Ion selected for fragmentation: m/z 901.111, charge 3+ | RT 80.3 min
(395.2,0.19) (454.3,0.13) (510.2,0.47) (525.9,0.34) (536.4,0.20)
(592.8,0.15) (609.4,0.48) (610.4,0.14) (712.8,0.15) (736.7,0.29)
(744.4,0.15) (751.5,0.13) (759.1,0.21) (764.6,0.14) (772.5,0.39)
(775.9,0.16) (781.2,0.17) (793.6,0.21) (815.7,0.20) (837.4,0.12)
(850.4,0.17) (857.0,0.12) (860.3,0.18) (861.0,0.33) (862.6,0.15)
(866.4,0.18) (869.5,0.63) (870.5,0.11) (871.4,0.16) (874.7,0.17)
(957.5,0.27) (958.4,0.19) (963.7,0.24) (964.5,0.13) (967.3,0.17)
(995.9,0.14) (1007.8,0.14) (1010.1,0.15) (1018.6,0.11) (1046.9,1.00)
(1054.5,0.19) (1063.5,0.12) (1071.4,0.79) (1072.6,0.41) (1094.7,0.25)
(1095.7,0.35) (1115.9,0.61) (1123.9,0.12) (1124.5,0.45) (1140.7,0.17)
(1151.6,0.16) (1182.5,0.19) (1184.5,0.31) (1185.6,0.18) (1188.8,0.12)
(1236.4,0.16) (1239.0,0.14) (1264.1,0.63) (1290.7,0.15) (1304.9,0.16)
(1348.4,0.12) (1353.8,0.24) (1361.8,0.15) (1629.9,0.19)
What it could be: {"VILQPLEGIMGSDYINAN(deam)YVDGYR": "50%", "VILQPLEGIMGSDYIN(deam)ANYVDGYR": "40%", "VILQPLEGIMGSDYINANYVDGYR selected as M+1": "5%"}
Observed mass: 2700.311 Da
Matched peaks (top candidate):
395.2  y3
454.3  b4
510.2  y4
609.4  y5
610.4  y5 iso1
759.1  b14^2+
772.5  y6
775.9  y13^2+
793.6  b7
815.7  b15^2+
850.4  b8
861.0  y15-18^2+
963.7  b9
964.5  b9 iso1
1046.9  b19^2+
1054.5  y9-18
1072.6  y9
1094.7  b10
1124.5  y20^2+
1151.6  b11
1182.5  b22^2+
1188.8  y21^2+
1264.1  b23^2+
1353.8  b13
1629.9  b15

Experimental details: Organisms in this study: Mus musculus and Rattus norvegicus. Sample conditions: material: brain membrane fraction; treatment: affinity purification with anti-PTPRS; method: Orbitrap Elite, CID top10. Enzyme used for proteolysis: trypsin. The data were collected using CID fragmentation. Fragment masses are of low resolution, good to about 0.5 m/z.